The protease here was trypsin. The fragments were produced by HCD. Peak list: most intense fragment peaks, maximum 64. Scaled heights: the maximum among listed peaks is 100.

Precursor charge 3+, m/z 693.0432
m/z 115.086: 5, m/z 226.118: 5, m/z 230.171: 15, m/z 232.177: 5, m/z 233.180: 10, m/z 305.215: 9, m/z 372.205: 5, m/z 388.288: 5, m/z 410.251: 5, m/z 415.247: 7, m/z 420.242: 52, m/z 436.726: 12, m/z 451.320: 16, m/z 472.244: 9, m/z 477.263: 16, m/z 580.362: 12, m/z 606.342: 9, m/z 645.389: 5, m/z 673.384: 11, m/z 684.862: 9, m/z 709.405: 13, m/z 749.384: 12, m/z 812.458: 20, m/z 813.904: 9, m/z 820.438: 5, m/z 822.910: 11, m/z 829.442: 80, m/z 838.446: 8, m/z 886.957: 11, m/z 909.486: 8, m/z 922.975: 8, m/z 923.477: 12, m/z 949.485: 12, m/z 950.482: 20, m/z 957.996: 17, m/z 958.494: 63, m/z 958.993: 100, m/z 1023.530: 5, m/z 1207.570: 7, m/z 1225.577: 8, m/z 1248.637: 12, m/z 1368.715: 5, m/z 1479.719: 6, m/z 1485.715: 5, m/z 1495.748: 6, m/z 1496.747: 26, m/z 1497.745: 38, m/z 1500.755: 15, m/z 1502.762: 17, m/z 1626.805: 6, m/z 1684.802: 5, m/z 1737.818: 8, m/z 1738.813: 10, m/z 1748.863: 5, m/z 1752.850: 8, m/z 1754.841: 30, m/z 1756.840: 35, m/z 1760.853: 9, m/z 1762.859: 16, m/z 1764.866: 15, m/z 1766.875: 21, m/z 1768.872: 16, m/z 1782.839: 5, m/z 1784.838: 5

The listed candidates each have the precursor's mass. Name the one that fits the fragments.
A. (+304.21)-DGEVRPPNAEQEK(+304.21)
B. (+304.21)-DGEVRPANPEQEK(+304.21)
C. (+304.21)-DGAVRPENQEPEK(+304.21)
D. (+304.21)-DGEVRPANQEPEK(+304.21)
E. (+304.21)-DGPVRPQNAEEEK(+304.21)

E, sequence (+304.21)-DGPVRPQNAEEEK(+304.21). Matches among the b and y ions: 9 for A, 9 for B, 9 for C, 9 for D and 17 for E.

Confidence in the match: near certain
Assigned peaks: 451.32 [y1], 580.36 [y2], 709.41 [y3], 838.45 [y4], 909.49 [y5], 1023.53 [y6], 1248.64 [y8], 829.44 [y12++], 420.24 [b1], 477.26 [b2], 673.38 [b4], 415.25 [b5++], 1368.72 [b10], 684.86 [b10++], 749.38 [b11++], 1626.81 [b12], 813.90 [b12++], 820.44 [y4-H2O], 812.46 [b5-NH3], 645.39 [a4], 410.25 [internal-GPVR], 305.22 [cleaved tag]